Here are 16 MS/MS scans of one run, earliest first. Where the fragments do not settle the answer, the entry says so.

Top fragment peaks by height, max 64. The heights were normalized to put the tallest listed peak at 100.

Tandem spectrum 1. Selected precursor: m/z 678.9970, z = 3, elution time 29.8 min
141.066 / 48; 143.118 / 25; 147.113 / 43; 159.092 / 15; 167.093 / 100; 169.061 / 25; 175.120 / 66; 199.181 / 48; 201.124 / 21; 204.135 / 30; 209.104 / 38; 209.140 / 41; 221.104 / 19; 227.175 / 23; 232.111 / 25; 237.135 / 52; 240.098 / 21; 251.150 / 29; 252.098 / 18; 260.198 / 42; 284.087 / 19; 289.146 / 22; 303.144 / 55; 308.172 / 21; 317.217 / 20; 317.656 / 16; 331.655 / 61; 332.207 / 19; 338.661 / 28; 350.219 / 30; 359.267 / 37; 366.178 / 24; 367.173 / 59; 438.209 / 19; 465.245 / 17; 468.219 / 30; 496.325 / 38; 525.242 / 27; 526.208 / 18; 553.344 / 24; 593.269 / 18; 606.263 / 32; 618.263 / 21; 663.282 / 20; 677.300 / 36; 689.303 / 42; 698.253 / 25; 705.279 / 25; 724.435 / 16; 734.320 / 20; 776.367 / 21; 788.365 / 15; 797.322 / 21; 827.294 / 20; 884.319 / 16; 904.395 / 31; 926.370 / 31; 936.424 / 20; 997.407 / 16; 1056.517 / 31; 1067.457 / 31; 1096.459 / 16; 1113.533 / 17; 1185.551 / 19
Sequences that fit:
#1 QQTQHAVEGD[+57.0215]C[+57.0215]DIHVLK (20%)
#2 QQTQH[+57.0215]AVEGDC[+57.0215]DIHVLK (5%)
Localization is not certain.
Observed mass: 2033.969 Da
Ion assignments (best match): 367.173 = internal TQH, 303.144 = b5-18^2+, 147.113 = y1, 260.198 = y2, 496.325 = y4, 359.267 = y3, 677.300 = b6-17, 606.263 = b5-17, 1056.517 = y8, 350.219 = internal IHV, 468.219 = b4-18, 338.661 = b6-18^2+, 705.279 = b12-17^2+, 366.178 = internal DIH, 308.172 = internal HAV, 240.098 = b2-17, 776.367 = b7-17, 936.424 = b16-17^2+, 438.209 = internal TQHA, 526.208 = internal C[+57.0215]DIH, 1113.533 = y9, 465.245 = internal DIHV, 724.435 = y6

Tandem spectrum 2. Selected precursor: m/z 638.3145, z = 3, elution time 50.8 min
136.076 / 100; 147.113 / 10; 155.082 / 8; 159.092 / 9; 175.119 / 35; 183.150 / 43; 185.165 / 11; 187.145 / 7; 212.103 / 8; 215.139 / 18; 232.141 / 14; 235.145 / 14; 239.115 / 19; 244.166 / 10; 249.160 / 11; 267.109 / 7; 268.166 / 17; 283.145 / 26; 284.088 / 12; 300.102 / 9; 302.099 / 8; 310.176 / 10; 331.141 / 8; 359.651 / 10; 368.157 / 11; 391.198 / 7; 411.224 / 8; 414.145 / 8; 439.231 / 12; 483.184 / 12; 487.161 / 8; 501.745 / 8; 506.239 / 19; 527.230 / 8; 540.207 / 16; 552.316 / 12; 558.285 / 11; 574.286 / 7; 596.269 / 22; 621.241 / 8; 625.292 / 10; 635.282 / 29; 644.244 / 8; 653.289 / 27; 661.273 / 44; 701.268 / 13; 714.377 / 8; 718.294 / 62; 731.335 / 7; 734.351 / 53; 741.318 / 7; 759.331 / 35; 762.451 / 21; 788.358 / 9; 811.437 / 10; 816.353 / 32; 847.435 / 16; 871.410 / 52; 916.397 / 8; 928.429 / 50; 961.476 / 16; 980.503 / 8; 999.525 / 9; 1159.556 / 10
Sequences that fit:
#1 THEDLYIIPIPNC[+57.0215]D[+57.0215]R (70%)
Observed mass: 1911.922 Da
Ion assignments: 136.076 = Y immonium, 718.294 = y5, 928.429 = y7, 759.331 = b6, 175.119 = y1, 596.269 = b5, 239.115 = b2, 701.268 = y5-17, 483.184 = b4, 368.157 = b3, 359.651 = y5^2+, 621.241 = y4, 741.318 = b6-18, 731.335 = a6

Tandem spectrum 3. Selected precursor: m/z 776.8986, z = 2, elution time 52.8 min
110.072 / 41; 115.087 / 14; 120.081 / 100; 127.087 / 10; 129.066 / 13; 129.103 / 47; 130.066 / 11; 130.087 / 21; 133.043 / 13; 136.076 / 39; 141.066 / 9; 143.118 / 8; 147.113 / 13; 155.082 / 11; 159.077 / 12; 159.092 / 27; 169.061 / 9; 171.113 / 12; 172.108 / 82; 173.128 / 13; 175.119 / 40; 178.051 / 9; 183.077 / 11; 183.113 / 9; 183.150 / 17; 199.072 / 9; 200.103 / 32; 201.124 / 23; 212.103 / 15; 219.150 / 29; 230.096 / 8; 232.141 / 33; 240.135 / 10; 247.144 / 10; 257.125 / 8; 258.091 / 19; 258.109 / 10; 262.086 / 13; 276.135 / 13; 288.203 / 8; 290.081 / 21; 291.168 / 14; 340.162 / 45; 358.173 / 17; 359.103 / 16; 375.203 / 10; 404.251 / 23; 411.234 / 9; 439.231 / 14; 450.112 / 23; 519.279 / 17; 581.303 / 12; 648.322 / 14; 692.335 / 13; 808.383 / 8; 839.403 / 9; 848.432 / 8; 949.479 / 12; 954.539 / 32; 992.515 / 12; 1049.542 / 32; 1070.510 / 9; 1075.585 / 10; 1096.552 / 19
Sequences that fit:
#1 VFQEPLFYE[+57.0215]APR (60%)
Observed mass: 1551.783 Da
Ion assignments: 120.081 = F immonium, 175.119 = y1, 136.076 = Y immonium, 1049.542 = y8, 219.150 = a2, 358.173 = b3-17, 692.335 = y5, 375.203 = b3, 247.144 = b2, 839.403 = y6

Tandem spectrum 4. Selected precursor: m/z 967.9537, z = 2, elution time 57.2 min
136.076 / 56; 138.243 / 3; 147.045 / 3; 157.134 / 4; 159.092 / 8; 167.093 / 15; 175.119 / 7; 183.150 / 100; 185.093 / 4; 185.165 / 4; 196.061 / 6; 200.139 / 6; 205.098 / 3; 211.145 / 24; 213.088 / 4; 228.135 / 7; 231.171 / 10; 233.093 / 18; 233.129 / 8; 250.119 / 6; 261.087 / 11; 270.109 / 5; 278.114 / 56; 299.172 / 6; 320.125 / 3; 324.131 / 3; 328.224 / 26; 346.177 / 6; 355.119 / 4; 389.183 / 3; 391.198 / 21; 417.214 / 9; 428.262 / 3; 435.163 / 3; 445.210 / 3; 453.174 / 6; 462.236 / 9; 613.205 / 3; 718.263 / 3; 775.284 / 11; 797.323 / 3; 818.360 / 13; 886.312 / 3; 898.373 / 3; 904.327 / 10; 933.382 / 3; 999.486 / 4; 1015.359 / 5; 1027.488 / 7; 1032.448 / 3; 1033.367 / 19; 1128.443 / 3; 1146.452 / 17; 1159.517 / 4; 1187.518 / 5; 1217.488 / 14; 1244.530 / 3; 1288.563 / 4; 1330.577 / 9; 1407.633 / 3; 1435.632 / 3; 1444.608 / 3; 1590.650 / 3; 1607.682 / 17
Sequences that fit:
#1 YNLAIEEH[+57.0215]C[+57.0215]TFGDPIV (50%)
#2 YNLAIEE[+57.0215]HC[+57.0215]TFGDPIV (10%)
#3 YNLAIE[+57.0215]EHC[+57.0215]TFGDPIV (10%)
Localization is not certain.
Observed mass: 1933.893 Da
Ion assignments (best match): 278.114 = b2, 136.076 = Y immonium, 328.224 = y3, 391.198 = b3, 1607.682 = b13, 261.087 = b2-17, 231.171 = y2, 462.236 = b4, 1027.488 = b8, 299.172 = internal NLA, 250.119 = a2, 453.174 = internal EEH[+57.0215], 1187.518 = b9, 270.109 = internal GDP, 1159.517 = a9, 1288.563 = b10, 999.486 = a8, 445.210 = b4-17, 320.125 = internal FGD, 1435.632 = b11, 435.163 = internal EEH[+57.0215]-18, 1590.650 = b13-17, 613.205 = internal EEH[+57.0215]C[+57.0215], 1407.633 = a11

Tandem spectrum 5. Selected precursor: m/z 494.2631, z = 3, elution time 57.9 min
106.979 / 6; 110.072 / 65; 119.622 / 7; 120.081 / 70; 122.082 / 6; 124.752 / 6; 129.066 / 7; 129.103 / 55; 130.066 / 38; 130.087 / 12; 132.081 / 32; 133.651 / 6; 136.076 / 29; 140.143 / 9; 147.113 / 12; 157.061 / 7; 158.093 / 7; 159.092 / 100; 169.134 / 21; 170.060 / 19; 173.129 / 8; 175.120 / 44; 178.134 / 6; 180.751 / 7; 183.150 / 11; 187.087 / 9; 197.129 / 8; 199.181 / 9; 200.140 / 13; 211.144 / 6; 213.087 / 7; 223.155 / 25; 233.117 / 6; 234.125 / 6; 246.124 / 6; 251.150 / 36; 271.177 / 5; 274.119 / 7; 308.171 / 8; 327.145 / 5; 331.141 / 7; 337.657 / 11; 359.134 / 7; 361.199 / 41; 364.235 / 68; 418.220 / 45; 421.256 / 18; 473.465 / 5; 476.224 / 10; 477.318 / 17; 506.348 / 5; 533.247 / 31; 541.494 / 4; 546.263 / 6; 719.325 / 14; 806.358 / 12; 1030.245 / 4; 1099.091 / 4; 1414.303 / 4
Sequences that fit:
#1 ILHLPTSWD[+57.0215]WR (65%)
#2 IHLLPTSWD[+57.0215]WR (5%)
Two adjacent residues could be the other way round.
Observed mass: 1479.767 Da
Ion assignments (best match): 159.092 = W immonium, 364.235 = b3, 110.072 = H immonium, 175.120 = y1, 361.199 = y2, 533.247 = y3, 477.318 = b4, 719.325 = y4, 806.358 = y5, 199.181 = a2, 158.093 = y1-17

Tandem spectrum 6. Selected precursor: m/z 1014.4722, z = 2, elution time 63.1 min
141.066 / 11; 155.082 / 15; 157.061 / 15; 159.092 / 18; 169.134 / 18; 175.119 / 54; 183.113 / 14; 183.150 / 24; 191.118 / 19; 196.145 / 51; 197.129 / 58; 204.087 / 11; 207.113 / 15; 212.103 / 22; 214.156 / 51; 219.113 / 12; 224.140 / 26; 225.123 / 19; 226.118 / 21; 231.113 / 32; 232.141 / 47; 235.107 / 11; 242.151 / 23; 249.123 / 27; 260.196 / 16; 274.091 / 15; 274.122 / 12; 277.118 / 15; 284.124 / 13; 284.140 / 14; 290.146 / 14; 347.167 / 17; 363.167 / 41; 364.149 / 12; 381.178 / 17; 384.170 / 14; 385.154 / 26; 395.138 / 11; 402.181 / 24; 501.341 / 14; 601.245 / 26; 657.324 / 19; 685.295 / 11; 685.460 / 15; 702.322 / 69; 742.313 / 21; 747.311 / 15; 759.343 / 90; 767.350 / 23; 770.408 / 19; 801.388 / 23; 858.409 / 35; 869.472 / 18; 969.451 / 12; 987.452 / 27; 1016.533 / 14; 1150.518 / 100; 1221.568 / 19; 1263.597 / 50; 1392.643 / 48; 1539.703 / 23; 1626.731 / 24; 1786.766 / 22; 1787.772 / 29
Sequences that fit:
#1 QLC[+57.0215]SFEIYE[+57.0215]VPWEDR (45%)
#2 QLC[+57.0215]SFEIYEVPWED[+57.0215]R (15%)
#3 QLC[+57.0215]SFEIYEVPWE[+57.0215]DR (15%)
Localization is not certain.
Observed mass: 2026.930 Da
Ion assignments (best match): 1150.518 = y8, 702.322 = y5, 197.129 = internal VP, 175.119 = y1, 214.156 = a2, 1263.597 = y9, 1392.643 = y10, 1787.772 = y13 M+1, 987.452 = y7, 249.123 = internal FE-28, 224.140 = b2-18, 385.154 = b3-17, 1626.731 = y12, 402.181 = b3, 242.151 = b2, 801.388 = y6, 1539.703 = y11, 1786.766 = y13, 225.123 = b2-17, 159.092 = W immonium, 169.134 = internal VP-28, 207.113 = internal SF-28, 277.118 = internal FE, 747.311 = b6-18, 290.146 = y2, 284.140 = internal PW, 384.170 = b3-18, 364.149 = internal SFE, 969.451 = y7-18, 274.122 = internal LC[+57.0215], 395.138 = internal C[+57.0215]SF, 235.107 = internal SF, 685.295 = y5-17

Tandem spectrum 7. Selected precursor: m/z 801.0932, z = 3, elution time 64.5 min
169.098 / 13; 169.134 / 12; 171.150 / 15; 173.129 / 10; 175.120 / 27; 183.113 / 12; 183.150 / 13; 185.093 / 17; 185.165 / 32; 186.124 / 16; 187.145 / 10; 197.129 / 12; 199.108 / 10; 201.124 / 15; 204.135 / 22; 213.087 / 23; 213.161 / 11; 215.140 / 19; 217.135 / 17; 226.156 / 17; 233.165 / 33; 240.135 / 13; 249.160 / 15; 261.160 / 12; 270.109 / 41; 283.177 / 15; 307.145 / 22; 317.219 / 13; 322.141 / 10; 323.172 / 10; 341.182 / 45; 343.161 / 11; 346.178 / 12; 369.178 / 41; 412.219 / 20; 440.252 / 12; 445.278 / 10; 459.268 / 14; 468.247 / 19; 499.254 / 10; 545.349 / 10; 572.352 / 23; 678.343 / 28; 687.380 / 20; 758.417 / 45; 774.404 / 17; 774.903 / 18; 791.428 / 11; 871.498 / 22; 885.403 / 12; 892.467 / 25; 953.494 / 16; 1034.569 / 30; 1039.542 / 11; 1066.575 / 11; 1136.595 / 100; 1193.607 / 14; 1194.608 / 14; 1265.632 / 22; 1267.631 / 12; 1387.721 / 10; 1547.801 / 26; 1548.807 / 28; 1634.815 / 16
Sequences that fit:
#1 IPDGVVSVSPK[+57.0215]EPFTISVWMR (35%)
Observed mass: 2400.258 Da
Ion assignments: 1136.595 = y9, 369.178 = internal PDGV, 270.109 = internal PDG, 1548.807 = y12 M+1, 678.343 = y5, 175.120 = y1, 1547.801 = y12, 892.467 = y7, 1265.632 = y10, 412.219 = internal PK[+57.0215]E, 468.247 = internal PDGVV, 774.903 = y12^2+ M+1, 774.404 = y12^2+, 1634.815 = y13, 183.150 = a2, 346.178 = internal PFT, 1039.542 = y8, 791.428 = y6, 499.254 = internal SPK[+57.0215]E

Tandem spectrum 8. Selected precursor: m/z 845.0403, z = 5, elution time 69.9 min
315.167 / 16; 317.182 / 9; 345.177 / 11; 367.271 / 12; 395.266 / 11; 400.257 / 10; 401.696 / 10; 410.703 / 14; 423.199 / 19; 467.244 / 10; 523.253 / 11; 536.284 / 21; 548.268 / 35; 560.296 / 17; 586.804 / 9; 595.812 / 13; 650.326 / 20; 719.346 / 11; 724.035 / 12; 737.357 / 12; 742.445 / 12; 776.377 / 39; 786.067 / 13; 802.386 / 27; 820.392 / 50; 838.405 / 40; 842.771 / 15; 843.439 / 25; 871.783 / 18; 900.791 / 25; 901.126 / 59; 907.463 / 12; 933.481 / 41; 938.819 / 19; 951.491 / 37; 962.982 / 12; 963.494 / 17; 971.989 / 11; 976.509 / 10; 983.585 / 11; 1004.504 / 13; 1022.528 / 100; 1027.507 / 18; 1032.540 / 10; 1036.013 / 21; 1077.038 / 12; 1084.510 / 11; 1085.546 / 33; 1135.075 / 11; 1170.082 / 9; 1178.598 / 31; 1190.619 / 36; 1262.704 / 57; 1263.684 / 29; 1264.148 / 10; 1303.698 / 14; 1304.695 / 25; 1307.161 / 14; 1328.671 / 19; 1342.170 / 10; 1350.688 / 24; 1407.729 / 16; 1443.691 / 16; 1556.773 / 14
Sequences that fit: no confident match
Observed mass: 4220.165 Da

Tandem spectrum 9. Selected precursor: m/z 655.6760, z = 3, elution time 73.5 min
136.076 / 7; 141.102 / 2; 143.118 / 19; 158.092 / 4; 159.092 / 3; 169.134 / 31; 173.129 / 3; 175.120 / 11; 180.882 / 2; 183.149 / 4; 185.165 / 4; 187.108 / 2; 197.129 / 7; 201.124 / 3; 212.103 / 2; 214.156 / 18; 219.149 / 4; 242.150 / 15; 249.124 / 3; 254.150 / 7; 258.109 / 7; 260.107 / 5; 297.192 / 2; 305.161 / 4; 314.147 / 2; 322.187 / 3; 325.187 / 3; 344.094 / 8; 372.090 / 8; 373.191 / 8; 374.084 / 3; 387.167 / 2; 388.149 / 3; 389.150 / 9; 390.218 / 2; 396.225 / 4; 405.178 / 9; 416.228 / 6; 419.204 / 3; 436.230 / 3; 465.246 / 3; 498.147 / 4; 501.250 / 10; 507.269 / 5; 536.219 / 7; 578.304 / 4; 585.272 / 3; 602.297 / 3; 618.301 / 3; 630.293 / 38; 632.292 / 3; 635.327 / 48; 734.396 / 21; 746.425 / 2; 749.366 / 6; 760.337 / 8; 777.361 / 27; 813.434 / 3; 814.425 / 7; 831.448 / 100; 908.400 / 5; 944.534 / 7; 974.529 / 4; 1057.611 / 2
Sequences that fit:
#1 [+57.0215]-LAMQEFMILPVGAANFR (75%)
Observed mass: 1964.006 Da
Ion assignments: 831.448 = y8, 635.327 = y6, 630.293 = b5, 169.134 = internal PV-28, 777.361 = b6, 734.396 = y7, 143.118 = a1, 214.156 = a2, 242.150 = b2, 175.120 = y1, 501.250 = b4, 405.178 = internal QEF, 389.150 = internal MQE, 373.191 = b3, 760.337 = b6-17, 814.425 = y8-17, 254.150 = internal PVG, 944.534 = y9, 258.109 = internal QE, 197.129 = internal PV, 536.219 = internal MQEF, 416.228 = y8^2+, 749.366 = a6, 507.269 = y4, 908.400 = b7, 260.107 = internal MQ, 578.304 = y5, 305.161 = y2-17, 396.225 = internal PVGAA, 158.092 = y1-17, 325.187 = internal PVGA, 419.204 = y3-17, 618.301 = y6-17, 436.230 = y3, 322.187 = y2, 602.297 = a5, 387.167 = internal QEF-18, 314.147 = internal GAAN, 1057.611 = y10

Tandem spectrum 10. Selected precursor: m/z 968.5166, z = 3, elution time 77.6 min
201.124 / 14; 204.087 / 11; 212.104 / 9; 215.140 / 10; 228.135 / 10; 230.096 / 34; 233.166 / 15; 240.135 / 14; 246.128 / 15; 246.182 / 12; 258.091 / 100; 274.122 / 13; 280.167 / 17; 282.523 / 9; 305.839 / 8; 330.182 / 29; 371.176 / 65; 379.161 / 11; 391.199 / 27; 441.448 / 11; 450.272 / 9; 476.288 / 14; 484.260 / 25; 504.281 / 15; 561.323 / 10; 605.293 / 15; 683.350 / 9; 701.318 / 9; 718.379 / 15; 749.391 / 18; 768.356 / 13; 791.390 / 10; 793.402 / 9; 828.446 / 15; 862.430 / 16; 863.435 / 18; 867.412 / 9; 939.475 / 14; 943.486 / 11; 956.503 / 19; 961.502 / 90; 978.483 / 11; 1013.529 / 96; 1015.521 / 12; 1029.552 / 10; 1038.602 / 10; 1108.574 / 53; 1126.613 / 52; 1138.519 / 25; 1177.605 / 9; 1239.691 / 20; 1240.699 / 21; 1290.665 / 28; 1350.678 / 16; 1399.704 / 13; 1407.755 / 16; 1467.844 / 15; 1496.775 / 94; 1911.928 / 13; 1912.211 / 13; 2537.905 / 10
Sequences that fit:
#1 GLYGIKDDVFLSVPC[+57.0215]ILGQN[-17.0265]GISDLVK (65%)
#2 GLYGIKDDVFLSVPC[+57.0215]ILGQ[-17.0265]NGISDLVK (5%)
Localization is not certain.
Observed mass: 2902.528 Da
Ion assignments (best match): 258.091 = internal PC[+57.0215], 1013.529 = y10, 1496.775 = y14, 961.502 = b9, 371.176 = internal PC[+57.0215]I, 1108.574 = b10, 1126.613 = y11, 230.096 = internal PC[+57.0215]-28, 1290.665 = b12-18, 391.199 = b4, 484.260 = internal PC[+57.0215]IL, 1240.699 = y12 M+1, 1239.691 = y12, 956.503 = y9, 1407.755 = b13, 862.430 = b8, 828.446 = y8, 504.281 = b5, 246.128 = internal C[+57.0215]I-28, 476.288 = a5, 939.475 = y9-17, 201.124 = internal LS, 1399.704 = y13, 274.122 = internal C[+57.0215]I, 246.182 = y2, 943.486 = b9-18, 1029.552 = b19-18^2+, 561.323 = y5

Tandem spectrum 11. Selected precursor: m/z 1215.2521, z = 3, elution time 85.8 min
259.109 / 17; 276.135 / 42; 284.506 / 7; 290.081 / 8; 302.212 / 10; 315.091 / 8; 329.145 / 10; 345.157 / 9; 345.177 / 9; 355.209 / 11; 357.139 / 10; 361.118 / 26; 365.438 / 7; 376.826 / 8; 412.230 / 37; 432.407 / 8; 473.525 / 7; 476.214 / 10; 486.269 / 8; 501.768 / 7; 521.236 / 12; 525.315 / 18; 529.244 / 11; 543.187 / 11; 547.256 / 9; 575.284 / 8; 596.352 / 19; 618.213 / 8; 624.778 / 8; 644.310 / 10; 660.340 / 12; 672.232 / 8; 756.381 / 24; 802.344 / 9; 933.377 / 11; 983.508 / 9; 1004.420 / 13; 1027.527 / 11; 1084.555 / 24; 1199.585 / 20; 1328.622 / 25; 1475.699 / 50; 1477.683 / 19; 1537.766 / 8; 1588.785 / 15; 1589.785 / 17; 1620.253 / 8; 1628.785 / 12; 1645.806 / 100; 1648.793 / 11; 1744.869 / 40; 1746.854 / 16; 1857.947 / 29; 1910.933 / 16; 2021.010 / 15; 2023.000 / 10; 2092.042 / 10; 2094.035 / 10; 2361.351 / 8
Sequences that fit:
#1 FQSSAVMALQEAC[+57.0215]EAYLVGLFEDTNLC[+57.0215]AIH[+57.0215]AK (70%)
Observed mass: 3642.734 Da
Ion assignments: 1645.806 = y14, 1475.699 = y12, 276.135 = b2, 1744.869 = y15, 412.230 = y3, 1857.947 = y16, 361.118 = internal EAC[+57.0215], 1328.622 = y11, 756.381 = y6, 1084.555 = y9, 1199.585 = y10, 596.352 = y5, 525.315 = y4, 259.109 = b2-17, 1589.785 = y13 M+1, 1588.785 = y13, 2021.010 = y17, 521.236 = b5, 1628.785 = y14-17, 2092.042 = y18, 329.145 = internal QEA, 345.177 = internal SSAV, 345.157 = b3-18, 983.508 = y8, 290.081 = internal C[+57.0215]E

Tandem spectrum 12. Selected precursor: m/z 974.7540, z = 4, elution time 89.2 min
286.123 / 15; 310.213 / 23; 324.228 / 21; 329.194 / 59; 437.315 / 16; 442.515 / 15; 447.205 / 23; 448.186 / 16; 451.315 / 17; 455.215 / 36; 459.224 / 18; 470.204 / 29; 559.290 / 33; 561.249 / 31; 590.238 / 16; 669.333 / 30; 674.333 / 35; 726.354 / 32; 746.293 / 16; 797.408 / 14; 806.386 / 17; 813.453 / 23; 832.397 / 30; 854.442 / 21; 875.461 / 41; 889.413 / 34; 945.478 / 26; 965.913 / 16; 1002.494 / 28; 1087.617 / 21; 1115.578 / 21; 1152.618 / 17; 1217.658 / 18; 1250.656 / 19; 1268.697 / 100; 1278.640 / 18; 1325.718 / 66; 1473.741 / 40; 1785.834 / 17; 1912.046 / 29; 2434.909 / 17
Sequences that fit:
#1 QLESNKIPELDMTEVVAPFMANIPLLLYPQD[+57.0215]GPR (35%)
Observed mass: 3894.987 Da
Ion assignments: 1325.718 = y11, 329.194 = y3, 455.215 = internal PELD, 674.333 = internal PFMANI, 889.413 = y7, 726.354 = y6, 561.249 = internal PFMAN, 1002.494 = y8, 447.205 = internal APFM, 813.453 = b7, 1115.578 = y9, 324.228 = internal IPL, 806.386 = b14-17^2+, 1152.618 = b10

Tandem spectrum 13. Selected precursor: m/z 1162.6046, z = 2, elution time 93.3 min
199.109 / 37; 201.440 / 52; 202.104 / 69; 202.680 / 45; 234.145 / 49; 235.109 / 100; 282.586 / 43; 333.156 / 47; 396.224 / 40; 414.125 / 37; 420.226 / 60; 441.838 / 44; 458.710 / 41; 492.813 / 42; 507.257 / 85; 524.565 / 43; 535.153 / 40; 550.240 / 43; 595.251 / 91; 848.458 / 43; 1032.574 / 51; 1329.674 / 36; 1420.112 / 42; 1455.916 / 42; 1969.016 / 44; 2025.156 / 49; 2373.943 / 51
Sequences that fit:
#1 DFANFVLQDQLALDLLSWSK selected as M+1 (85%)
Observed mass: 2323.195 Da (M+1 peak) | Order not fixed by the main ion series: D1-F5, V6-L11, A12-L13, D14-L16, S19-K20
Ion assignments: 235.109 = a2, 595.251 = b5, 507.257 = y4, 420.226 = y3, 1032.574 = y9, 234.145 = y2, 333.156 = internal FAN, 848.458 = y7

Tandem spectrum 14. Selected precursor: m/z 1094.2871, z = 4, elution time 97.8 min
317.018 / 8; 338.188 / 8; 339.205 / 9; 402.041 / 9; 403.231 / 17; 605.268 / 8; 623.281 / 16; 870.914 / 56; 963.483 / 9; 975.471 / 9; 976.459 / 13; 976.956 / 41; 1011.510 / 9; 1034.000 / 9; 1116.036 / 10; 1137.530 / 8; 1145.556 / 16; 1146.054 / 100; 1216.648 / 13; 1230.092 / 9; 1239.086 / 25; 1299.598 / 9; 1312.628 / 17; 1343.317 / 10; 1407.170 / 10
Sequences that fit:
#1 TNPFYPEVELNFISVFWPQLPN[+0.9840]GLEAAYEFADRDEVR (60%)
Observed mass: 4373.119 Da
Ion assignments: 1146.054 = y20^2+, 870.914 = y15^2+, 976.956 = y17^2+, 1239.086 = y21^2+, 403.231 = y3, 1312.628 = y22^2+, 623.281 = b5, 1299.598 = y10, 339.205 = internal PQL, 1230.092 = y21-18^2+, 1137.530 = y20-17^2+, 605.268 = b5-18

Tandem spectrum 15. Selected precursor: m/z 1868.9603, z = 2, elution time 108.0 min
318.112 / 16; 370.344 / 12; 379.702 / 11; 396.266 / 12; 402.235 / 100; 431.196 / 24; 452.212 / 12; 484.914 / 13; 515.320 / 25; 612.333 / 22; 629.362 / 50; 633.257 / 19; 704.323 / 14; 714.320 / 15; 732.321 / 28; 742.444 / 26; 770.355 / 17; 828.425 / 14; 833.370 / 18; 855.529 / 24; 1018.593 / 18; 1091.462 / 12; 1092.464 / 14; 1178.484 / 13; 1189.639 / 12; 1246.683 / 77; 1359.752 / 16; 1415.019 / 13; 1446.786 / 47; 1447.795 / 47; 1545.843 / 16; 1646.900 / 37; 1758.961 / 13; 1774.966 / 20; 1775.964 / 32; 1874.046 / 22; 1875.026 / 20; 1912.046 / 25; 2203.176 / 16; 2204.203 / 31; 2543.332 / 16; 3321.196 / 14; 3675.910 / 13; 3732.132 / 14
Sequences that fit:
#1 DMALSDVTEESEIISELVQTVSLGGNYLLNIGPTK selected as M+1 (98%)
Observed mass: 3735.906 Da (M+1 peak) | Order not fixed by the main ion series: D1-A3, S5-D6, E12-I14, S15-L17, G25-N26, G32-K35
Ion assignments: 402.235 = y4, 1246.683 = y12, 629.362 = y6, 1447.795 = y14 M+1, 1446.786 = y14, 1646.900 = y16, 1775.964 = y17 M+1, 732.321 = b7, 742.444 = y7, 515.320 = y5, 855.529 = y8, 431.196 = b4, 612.333 = y6-17, 1874.046 = y18, 1774.966 = y17, 633.257 = b6, 1018.593 = y9, 833.370 = b8, 2203.176 = y21, 1359.752 = y13, 1545.843 = y15, 318.112 = b3, 714.320 = b7-18, 704.323 = a7, 1092.464 = b10 M+1, 1178.484 = b11, 1091.462 = b10, 1189.639 = y11

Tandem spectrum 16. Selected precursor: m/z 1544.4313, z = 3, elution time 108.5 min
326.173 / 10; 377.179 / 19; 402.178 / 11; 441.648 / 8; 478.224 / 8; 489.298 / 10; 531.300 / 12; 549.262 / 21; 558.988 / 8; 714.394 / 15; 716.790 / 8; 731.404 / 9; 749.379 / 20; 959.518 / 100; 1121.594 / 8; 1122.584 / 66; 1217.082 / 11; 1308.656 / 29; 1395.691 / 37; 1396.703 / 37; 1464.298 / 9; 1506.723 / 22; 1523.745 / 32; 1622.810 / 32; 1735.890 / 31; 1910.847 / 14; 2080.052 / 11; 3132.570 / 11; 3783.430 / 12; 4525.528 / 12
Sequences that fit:
#1 GNVLFTVENTDPEC[+57.0215]YWLTNWIETILVQSWYPITVATN[+0.9840]SR (85%)
Observed mass: 4630.272 Da | Order not fixed by the main ion series: G1-F5, T6-V7, E8-I24, P31-I32, T33-V34, N37-R39
Ion assignments: 959.518 = y9, 1122.584 = y10, 1396.703 = y12 M+1, 1395.691 = y12, 1523.745 = y13, 1622.810 = y14, 1735.890 = y15, 1308.656 = y11, 1506.723 = y13-17, 549.262 = y5, 749.379 = y7, 377.179 = y3, 714.394 = b7-17, 531.300 = b5, 402.178 = internal TNW, 731.404 = b7, 478.224 = y4

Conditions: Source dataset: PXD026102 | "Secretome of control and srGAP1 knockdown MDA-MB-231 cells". The material is from Homo sapiens. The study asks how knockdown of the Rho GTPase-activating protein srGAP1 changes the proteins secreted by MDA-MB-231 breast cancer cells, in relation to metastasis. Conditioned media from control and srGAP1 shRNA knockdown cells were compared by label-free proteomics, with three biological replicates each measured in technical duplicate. Conditioned medium collected after 48 h, concentrated and buffer-exchanged, then TCA/acetone precipitated, reduced, alkylated and trypsin digested, with C18 desalting; nanoLC C18 120-min gradient, Q Exactive HF, data-dependent top-20 HCD. The sample: strain: MDA-MB-231; material: conditioned medium (secretome); health: breast cancer; time: 48 h conditioning. The protein sample was treated with trypsin for digestion. Measured on Q Exactive HF.